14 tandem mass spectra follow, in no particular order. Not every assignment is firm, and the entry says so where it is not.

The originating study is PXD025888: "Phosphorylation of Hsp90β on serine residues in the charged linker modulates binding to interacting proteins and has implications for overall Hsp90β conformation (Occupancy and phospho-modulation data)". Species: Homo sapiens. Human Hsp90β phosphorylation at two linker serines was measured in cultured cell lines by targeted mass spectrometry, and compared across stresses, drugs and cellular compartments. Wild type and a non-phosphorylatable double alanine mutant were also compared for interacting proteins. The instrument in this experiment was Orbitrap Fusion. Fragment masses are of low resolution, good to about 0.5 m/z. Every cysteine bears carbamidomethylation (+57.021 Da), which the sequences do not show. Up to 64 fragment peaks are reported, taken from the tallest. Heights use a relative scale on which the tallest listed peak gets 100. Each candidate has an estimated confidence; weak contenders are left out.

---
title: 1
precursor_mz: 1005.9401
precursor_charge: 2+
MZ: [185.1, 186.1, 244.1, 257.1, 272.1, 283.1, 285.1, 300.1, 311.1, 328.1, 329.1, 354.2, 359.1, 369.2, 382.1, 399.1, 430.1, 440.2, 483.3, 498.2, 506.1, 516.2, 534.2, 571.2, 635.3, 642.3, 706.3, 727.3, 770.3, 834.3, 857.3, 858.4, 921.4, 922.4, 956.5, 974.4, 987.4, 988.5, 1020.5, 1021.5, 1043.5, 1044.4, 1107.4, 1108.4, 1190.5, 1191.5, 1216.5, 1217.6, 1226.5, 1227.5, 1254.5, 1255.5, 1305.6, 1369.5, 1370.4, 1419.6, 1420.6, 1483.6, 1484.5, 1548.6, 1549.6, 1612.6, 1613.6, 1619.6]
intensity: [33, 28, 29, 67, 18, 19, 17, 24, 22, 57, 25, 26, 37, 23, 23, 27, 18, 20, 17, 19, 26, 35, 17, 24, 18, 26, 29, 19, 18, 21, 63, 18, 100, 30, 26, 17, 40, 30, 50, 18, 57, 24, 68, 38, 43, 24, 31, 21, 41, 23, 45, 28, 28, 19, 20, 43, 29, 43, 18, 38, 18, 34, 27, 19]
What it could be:
  AANAAENDFSVSQAEM(ox)SSR(+10)	confident
Modified residues: oxidation on M16 and a heavy SILAC label on R19 | Backbone bonds with an ion: 16 of 18 | Precursor neutral mass: 2009.866 Da
Assignments: {"185.1": "y1", "257.1": "b3", "272.1": "y2", "300.1": "a4", "311.1": "b4-NH3", "328.1": "b4", "359.1": "y3", "382.1": "b5-NH3", "399.1": "b5", "506.1": "y4", "635.3": "y5", "642.3": "b7", "706.3": "y6", "834.3": "y7", "921.4": "y8", "922.4": "y8 isotope", "974.4": "b10-NH3", "1020.5": "y9", "1021.5": "y9 isotope", "1107.4": "y10", "1108.4": "y10 isotope", "1254.5": "y11", "1255.5": "y11 isotope", "1305.6": "b13", "1369.5": "y12", "1370.4": "y12 isotope", "1483.6": "y13", "1484.5": "y13 isotope", "1612.6": "y14", "1613.6": "y14 isotope"}

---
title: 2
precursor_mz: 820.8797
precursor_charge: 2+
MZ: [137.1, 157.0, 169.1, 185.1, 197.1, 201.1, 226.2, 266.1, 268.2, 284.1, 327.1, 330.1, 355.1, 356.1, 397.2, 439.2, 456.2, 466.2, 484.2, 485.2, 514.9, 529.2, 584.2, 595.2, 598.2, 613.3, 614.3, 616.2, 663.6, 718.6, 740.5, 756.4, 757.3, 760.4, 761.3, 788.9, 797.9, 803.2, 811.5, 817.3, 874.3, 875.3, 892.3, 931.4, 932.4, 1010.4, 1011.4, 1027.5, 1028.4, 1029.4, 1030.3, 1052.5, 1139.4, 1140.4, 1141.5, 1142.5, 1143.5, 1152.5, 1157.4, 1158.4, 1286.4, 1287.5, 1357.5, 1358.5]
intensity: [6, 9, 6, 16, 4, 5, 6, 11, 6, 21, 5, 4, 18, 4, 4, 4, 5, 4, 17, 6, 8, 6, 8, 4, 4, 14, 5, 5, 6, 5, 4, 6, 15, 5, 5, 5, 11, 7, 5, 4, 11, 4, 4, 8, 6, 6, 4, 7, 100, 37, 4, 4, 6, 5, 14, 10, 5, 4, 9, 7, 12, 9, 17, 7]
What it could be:
  SPVAEEPGGGGSSSSEAK(+8)	confident
Modified residues: a heavy SILAC label on K18 | Backbone bonds with an ion: 11 of 17 | Precursor neutral mass: 1639.745 Da
Assignments: {"137.1": "y1-H2O", "157.0": "a2", "185.1": "b2", "226.2": "y2", "266.1": "b3-H2O", "284.1": "b3", "327.1": "a4", "355.1": "y3 or b4", "456.2": "a5", "484.2": "b5", "485.2": "b5 isotope", "514.9": "y12^2+", "529.2": "y5", "595.2": "b6-H2O", "598.2": "y6-H2O", "613.3": "b6", "614.3": "b6 isotope", "616.2": "y6", "760.4": "y8", "817.3": "y9", "874.3": "y10", "875.3": "y10 isotope", "931.4": "y11", "932.4": "y11 isotope", "1010.4": "y12-H2O", "1028.4": "y12", "1029.4": "y12 isotope", "1139.4": "y13-H2O", "1157.4": "y13", "1158.4": "y13 isotope", "1286.4": "y14 or b15", "1357.5": "y15", "1358.5": "y15 isotope"}

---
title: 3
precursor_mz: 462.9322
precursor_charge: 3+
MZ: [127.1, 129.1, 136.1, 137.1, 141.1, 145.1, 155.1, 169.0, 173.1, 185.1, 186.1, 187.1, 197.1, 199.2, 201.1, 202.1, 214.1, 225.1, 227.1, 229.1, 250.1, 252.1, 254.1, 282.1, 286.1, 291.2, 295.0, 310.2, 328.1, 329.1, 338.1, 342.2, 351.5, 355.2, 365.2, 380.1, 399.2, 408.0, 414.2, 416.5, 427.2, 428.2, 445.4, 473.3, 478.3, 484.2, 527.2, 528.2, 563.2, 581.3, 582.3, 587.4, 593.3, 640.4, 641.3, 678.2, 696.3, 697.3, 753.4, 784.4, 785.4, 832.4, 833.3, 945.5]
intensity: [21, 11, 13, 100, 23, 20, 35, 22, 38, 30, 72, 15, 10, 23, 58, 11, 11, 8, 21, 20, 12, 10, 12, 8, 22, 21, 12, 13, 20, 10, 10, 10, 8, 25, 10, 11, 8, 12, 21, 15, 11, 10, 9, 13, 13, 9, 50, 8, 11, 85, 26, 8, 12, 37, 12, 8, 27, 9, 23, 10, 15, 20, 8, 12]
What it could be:
  NVDILK(+8)DPETVK(+8)	confident
Modified residues: a heavy SILAC label on K6 and a heavy SILAC label on K12 | Backbone bonds with an ion: 9 of 11 | Precursor neutral mass: 1385.775 Da
Assignments: {"137.1": "y1-H2O", "155.1": "y1", "186.1": "a2", "197.1": "b2-NH3", "214.1": "b2", "254.1": "y2", "291.2": "y5^2+", "355.2": "y3", "414.2": "a4", "473.3": "y8^2+", "484.2": "y4", "581.3": "y5", "582.3": "y5 isotope", "587.4": "y10^2+", "678.2": "y6-H2O", "696.3": "y6", "697.3": "y6 isotope", "832.4": "y7", "833.3": "y7 isotope", "945.5": "y8"}

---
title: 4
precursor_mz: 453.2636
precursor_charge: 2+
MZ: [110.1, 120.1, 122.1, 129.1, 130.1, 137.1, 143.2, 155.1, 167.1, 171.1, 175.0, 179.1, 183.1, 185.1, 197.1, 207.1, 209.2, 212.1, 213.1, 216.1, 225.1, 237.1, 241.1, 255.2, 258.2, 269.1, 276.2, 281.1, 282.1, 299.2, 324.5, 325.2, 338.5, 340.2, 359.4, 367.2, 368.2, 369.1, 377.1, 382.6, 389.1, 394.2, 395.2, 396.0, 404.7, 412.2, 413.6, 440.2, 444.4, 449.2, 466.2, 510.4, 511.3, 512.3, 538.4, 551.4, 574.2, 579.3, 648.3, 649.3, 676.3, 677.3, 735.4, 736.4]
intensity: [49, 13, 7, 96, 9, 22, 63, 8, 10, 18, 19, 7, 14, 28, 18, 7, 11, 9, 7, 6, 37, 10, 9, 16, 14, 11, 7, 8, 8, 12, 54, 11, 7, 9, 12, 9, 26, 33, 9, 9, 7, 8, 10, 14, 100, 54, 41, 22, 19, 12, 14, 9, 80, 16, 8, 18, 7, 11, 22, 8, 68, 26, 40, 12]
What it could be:
  GLSHVLNR(+10)	confident
Modified residues: a heavy SILAC label on R8 | Backbone bonds with an ion: 6 of 7 | Precursor neutral mass: 904.513 Da
Assignments: {"110.1": "H immonium", "143.2": "a2", "167.1": "y1-H2O", "171.1": "b2", "185.1": "y1", "258.2": "b3", "281.1": "y2-H2O", "299.2": "y2", "368.2": "y6^2+", "377.1": "b4-H2O", "394.2": "y3-H2O", "395.2": "b4", "412.2": "y3", "444.4": "precursor-H2O^2+", "511.3": "y4", "512.3": "y4 isotope", "648.3": "y5", "649.3": "y5 isotope", "735.4": "y6", "736.4": "y6 isotope"}

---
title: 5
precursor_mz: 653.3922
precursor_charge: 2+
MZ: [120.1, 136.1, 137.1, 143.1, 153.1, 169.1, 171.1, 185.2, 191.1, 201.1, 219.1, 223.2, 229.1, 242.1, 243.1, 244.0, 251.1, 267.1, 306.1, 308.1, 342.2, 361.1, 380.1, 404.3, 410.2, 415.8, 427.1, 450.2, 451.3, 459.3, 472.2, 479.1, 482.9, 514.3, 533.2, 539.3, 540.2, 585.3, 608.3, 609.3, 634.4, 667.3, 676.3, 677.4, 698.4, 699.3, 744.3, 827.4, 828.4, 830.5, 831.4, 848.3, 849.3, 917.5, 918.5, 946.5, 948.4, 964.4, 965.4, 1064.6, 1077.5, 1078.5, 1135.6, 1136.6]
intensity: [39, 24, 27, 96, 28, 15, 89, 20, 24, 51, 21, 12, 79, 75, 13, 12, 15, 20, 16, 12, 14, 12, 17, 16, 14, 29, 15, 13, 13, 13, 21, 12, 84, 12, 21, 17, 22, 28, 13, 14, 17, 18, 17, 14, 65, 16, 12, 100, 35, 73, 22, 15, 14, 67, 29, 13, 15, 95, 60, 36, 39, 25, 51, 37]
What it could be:
  AVAFSPVTELK(+8)K(+8)	confident
Modified residues: a heavy SILAC label on K11 and a heavy SILAC label on K12 | Backbone bonds with an ion: 6 of 11 | Precursor neutral mass: 1304.770 Da
Assignments: {"120.1": "F immonium", "137.1": "y1-H2O", "143.1": "a2", "153.1": "b2-H2O", "171.1": "b2", "242.1": "b3", "361.1": "a4", "404.3": "y3", "415.8": "y7^2+", "459.3": "y8^2+", "533.2": "y4 or y9^2+", "634.4": "y5", "830.5": "y7", "831.4": "y7 isotope", "917.5": "y8", "918.5": "y8 isotope", "1064.6": "y9", "1135.6": "y10", "1136.6": "y10 isotope"}

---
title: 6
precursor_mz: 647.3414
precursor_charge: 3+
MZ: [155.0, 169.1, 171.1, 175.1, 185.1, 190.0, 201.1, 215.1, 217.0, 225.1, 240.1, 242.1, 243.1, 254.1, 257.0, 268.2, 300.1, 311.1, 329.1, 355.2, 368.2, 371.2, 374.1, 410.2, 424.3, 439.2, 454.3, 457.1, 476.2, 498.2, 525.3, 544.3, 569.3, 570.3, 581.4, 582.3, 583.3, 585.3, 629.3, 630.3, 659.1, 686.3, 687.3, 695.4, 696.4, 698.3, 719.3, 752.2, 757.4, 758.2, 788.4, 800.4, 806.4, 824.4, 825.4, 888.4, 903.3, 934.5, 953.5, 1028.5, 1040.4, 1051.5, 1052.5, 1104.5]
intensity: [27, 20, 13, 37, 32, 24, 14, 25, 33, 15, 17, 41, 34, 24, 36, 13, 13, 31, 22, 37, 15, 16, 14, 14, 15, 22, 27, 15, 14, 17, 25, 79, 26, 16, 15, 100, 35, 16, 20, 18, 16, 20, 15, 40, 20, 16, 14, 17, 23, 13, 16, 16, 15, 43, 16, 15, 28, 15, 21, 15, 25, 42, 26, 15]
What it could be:
  IQQQAETTSEELGAVTVK(+8)	confident
Modified residues: a heavy SILAC label on K18 | Backbone bonds with an ion: 14 of 17 | Precursor neutral mass: 1939.002 Da
Assignments: {"155.0": "y1", "225.1": "b2-NH3", "242.1": "b2", "254.1": "y2", "355.2": "y3", "454.3": "y4", "498.2": "b4", "525.3": "y5", "569.3": "b5", "582.3": "y6", "583.3": "y6 isotope", "686.3": "y13^2+", "695.4": "y7", "696.4": "y7 isotope", "698.3": "b6", "824.4": "y8", "825.4": "y8 isotope", "953.5": "y9", "1040.4": "y10"}

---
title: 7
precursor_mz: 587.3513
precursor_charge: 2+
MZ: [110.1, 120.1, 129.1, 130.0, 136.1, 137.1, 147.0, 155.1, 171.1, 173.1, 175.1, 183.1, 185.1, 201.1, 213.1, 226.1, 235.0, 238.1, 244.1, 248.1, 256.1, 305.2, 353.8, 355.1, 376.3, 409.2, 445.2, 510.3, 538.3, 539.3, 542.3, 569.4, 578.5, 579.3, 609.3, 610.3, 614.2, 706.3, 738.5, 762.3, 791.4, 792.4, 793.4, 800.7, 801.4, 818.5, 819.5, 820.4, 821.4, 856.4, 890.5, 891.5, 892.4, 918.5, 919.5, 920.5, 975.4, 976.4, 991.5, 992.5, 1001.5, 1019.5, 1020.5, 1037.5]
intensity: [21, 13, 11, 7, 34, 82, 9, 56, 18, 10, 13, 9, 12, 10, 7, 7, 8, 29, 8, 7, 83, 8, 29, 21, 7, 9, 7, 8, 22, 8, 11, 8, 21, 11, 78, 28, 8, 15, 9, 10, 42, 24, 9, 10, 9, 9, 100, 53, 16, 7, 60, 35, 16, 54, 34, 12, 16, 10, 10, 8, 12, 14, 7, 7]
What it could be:
  R(+10)LEEAPLVTK(+8)	confident
Modified residues: a heavy SILAC label on R1 and a heavy SILAC label on K10 | Backbone bonds with an ion: 7 of 9 | Precursor neutral mass: 1172.688 Da
Assignments: {"137.1": "y1-H2O", "155.1": "y1", "238.1": "y2-H2O", "256.1": "y2", "353.8": "b6^2+", "355.1": "y3", "409.2": "b3", "510.3": "a4 or b9^2+", "538.3": "b4", "539.3": "b4 isotope", "578.5": "precursor-H2O^2+", "609.3": "b5", "610.3": "b5 isotope", "706.3": "b6", "801.4": "b7-H2O", "819.5": "b7", "820.4": "b7 isotope", "918.5": "b8", "919.5": "b8 isotope", "1001.5": "b9-H2O", "1019.5": "b9", "1020.5": "b9 isotope"}

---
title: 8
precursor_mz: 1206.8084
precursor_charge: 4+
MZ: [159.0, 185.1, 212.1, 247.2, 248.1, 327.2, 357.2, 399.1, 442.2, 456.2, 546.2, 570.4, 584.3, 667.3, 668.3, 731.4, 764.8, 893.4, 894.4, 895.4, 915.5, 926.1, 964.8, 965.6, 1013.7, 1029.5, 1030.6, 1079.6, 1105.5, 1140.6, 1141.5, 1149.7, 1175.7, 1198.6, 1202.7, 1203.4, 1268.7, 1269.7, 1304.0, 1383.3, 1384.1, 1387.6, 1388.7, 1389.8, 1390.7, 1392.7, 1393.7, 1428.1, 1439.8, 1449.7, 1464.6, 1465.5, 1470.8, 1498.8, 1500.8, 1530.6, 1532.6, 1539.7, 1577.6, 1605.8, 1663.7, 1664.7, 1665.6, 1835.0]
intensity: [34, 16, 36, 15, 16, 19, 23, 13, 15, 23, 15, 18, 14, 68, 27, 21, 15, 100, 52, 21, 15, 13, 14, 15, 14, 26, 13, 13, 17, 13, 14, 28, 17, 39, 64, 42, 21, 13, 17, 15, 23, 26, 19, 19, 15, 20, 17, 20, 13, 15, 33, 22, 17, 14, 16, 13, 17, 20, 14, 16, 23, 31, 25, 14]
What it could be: unknown
Precursor neutral mass: 4823.204 Da

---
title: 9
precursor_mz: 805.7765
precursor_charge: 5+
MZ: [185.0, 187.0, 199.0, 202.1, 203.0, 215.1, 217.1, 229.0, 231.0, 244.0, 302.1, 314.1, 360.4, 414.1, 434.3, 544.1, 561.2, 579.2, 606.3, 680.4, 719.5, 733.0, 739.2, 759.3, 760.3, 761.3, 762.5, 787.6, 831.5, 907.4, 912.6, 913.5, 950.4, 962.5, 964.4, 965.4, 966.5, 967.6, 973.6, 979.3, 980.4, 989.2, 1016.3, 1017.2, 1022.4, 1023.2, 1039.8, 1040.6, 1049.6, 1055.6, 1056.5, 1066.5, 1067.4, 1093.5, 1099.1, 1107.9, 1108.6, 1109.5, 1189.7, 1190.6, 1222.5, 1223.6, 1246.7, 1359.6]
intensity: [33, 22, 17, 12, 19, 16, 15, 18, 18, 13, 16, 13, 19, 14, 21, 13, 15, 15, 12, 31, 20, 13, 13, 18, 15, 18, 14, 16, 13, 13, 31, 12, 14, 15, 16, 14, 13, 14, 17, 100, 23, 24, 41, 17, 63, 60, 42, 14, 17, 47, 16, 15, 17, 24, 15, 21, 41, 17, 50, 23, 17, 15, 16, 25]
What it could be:
  DDSNESDVVESLDEIYHTGTFAQIHEMQDLGDK(+8)LR(+10)	confident
Modified residues: a heavy SILAC label on K33 and a heavy SILAC label on R35 | Backbone bonds with an ion: 16 of 34 | Precursor neutral mass: 4023.846 Da
Assignments: {"185.0": "y1", "203.0": "a2", "231.0": "b2", "360.4": "y6^2+", "414.1": "b4-H2O", "434.3": "y3", "561.2": "b5", "606.3": "y5", "680.4": "y11^2+", "719.5": "y6", "739.2": "y19^3+", "912.6": "y23^3+", "962.5": "y8", "979.3": "y25^3+", "989.2": "y17^2+", "1039.8": "y18^2+", "1093.5": "y9", "1099.1": "y19-H2O^2+", "1107.9": "y19^2+", "1189.7": "y20^2+", "1222.5": "y10", "1223.6": "y10 isotope", "1359.6": "y11"}

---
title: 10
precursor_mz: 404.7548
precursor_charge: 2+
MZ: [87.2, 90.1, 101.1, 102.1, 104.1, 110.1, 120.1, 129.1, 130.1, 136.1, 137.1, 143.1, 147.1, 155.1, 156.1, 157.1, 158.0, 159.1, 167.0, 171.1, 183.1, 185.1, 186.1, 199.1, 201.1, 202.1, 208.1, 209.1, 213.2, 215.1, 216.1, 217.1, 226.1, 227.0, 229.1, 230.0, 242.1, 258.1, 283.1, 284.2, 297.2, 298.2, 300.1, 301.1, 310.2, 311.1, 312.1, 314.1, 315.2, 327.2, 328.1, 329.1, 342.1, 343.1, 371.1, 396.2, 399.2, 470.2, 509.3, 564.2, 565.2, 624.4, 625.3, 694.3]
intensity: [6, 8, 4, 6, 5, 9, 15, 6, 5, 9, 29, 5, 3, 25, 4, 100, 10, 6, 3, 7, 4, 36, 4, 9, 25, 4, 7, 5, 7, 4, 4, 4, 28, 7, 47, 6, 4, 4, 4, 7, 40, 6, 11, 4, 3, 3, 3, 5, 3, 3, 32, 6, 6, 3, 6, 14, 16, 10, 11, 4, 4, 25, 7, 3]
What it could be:
  ALDLVAAK(+8)	confident
Modified residues: a heavy SILAC label on K8 | Backbone bonds with an ion: 6 of 7 | Precursor neutral mass: 807.495 Da
Assignments: {"137.1": "y1-H2O", "155.1": "y1", "157.1": "a2", "167.0": "b2-H2O", "185.1": "b2", "199.1": "y4^2+", "208.1": "y2-H2O", "226.1": "y2", "297.2": "y3", "300.1": "b3", "396.2": "y4", "509.3": "y5", "565.2": "b6-H2O", "624.4": "y6", "625.3": "y6 isotope"}

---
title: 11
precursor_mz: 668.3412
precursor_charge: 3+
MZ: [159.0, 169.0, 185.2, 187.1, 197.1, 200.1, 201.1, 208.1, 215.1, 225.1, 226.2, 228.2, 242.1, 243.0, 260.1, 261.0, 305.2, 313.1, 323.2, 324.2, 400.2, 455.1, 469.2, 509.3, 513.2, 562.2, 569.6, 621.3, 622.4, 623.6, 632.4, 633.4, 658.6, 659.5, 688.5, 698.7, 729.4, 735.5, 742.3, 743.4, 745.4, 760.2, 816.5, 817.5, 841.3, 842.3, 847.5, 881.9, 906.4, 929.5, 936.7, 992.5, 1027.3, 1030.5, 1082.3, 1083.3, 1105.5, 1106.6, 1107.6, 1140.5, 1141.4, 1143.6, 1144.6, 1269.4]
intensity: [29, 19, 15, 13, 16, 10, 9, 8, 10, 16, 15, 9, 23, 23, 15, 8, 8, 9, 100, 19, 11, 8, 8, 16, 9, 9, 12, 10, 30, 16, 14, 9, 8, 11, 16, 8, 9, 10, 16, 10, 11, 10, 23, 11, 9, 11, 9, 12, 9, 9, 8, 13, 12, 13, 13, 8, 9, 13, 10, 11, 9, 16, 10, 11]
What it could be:
  LQAEWHDSDWILSVPAK(+8)	confident
Modified residues: a heavy SILAC label on K17 | Backbone bonds with an ion: 9 of 16 | Precursor neutral mass: 2002.002 Da
Assignments: {"159.0": "W immonium", "208.1": "y2-H2O", "225.1": "b2-NH3", "226.2": "y2", "242.1": "b2", "305.2": "y3-H2O", "313.1": "b3", "323.2": "y3", "509.3": "y5", "562.2": "y10^2+", "622.4": "y6", "623.6": "y6 isotope", "688.5": "y12^2+", "735.5": "y7", "1106.6": "y10-NH3", "1107.6": "y10-NH3 isotope"}

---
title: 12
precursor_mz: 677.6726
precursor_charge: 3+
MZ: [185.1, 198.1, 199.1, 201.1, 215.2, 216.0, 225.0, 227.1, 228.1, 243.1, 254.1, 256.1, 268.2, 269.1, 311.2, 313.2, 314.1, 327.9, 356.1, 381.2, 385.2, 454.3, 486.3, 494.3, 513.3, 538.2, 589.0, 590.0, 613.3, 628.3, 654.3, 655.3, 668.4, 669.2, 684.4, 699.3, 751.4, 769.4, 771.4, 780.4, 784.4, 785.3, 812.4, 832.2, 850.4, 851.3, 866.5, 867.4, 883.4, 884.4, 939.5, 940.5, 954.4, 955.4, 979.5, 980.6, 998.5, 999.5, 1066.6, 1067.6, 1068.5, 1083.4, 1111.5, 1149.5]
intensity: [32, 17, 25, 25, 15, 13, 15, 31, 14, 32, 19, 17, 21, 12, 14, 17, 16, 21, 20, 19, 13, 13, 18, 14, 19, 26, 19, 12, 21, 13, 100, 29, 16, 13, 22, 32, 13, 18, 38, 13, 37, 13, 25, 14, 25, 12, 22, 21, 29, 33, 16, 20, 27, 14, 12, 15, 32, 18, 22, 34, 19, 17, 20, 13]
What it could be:
  DLAHTPSQLEGLDPATEAR(+10)	confident
Modified residues: a heavy SILAC label on R19 | Backbone bonds with an ion: 12 of 18 | Precursor neutral mass: 2029.996 Da
Assignments: {"185.1": "y1", "201.1": "a2", "256.1": "y2", "327.9": "y6^2+", "385.2": "y3", "486.3": "y4", "538.2": "b5", "654.3": "y6", "699.3": "y13^2+", "751.4": "y7-H2O", "769.4": "y7", "850.4": "b8", "851.3": "b8 isotope", "866.5": "y16^2+", "939.5": "y9", "1149.5": "b11"}

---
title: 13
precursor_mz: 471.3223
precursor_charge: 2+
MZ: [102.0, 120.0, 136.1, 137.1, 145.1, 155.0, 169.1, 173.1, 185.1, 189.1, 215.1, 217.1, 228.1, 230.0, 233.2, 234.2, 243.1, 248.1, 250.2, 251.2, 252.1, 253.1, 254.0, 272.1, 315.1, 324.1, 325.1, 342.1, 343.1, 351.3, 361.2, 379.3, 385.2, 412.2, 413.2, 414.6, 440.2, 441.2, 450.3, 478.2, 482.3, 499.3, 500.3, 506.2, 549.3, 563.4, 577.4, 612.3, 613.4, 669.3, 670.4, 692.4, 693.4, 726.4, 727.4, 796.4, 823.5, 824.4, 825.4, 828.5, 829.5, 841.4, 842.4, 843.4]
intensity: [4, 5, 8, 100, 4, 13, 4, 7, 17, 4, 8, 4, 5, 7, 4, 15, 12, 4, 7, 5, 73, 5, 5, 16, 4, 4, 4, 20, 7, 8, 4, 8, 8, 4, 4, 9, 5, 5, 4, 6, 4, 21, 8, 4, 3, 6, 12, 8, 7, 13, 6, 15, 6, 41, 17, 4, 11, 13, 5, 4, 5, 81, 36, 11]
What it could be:
  LK(+8)ELVVPK(+8)	confident
Modified residues: a heavy SILAC label on K2 and a heavy SILAC label on K8 | Backbone bonds with an ion: 6 of 7 | Precursor neutral mass: 940.630 Da
Assignments: {"137.1": "y1-H2O", "155.0": "y1", "233.2": "b2-NH3", "234.2": "y2-H2O", "250.2": "b2", "252.1": "y2", "361.2": "b3-H2O", "379.3": "b3", "450.3": "y4", "692.4": "y6", "693.4": "y6 isotope", "828.5": "y7"}

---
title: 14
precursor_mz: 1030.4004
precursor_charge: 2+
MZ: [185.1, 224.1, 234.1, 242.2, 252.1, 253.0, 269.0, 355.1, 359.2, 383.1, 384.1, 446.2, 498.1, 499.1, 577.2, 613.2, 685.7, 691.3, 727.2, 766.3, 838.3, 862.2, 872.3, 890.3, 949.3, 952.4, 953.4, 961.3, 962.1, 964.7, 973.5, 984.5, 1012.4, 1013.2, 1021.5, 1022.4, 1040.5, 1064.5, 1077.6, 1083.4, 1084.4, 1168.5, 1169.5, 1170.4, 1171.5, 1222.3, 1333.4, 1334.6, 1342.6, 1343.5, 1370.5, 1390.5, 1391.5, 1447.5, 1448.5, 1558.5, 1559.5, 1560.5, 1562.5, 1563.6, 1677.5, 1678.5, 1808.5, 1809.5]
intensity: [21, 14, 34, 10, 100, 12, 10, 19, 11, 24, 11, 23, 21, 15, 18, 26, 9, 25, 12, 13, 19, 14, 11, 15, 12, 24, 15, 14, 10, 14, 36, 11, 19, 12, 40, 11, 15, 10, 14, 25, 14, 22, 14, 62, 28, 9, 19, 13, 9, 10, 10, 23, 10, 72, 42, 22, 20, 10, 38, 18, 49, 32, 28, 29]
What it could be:
  GGHMDDGGYSMNFNMSSSR(+10)	confident
Modified residues: a heavy SILAC label on R19 | Backbone bonds with an ion: 16 of 18 | Precursor neutral mass: 2058.786 Da
Assignments: {"185.1": "y1", "224.1": "a3", "234.1": "b3-H2O", "252.1": "b3", "355.1": "a4", "359.2": "y3", "383.1": "b4", "446.2": "y4", "498.1": "b5", "577.2": "y5", "613.2": "b6", "691.3": "y6", "727.2": "b8", "838.3": "y7", "862.2": "a9", "872.3": "b9-H2O", "890.3": "b9", "949.3": "a10", "952.4": "y8", "953.4": "y8 isotope", "973.5": "y17^2+", "1021.5": "precursor-H2O^2+", "1083.4": "y9", "1084.4": "y9 isotope", "1170.4": "y10", "1171.5": "y10 isotope", "1222.3": "b12", "1333.4": "y11", "1334.6": "y11 isotope", "1390.5": "y12", "1391.5": "y12 isotope", "1447.5": "y13", "1448.5": "y13 isotope", "1562.5": "y14", "1563.6": "y14 isotope", "1677.5": "y15", "1678.5": "y15 isotope", "1808.5": "y16", "1809.5": "y16 isotope"}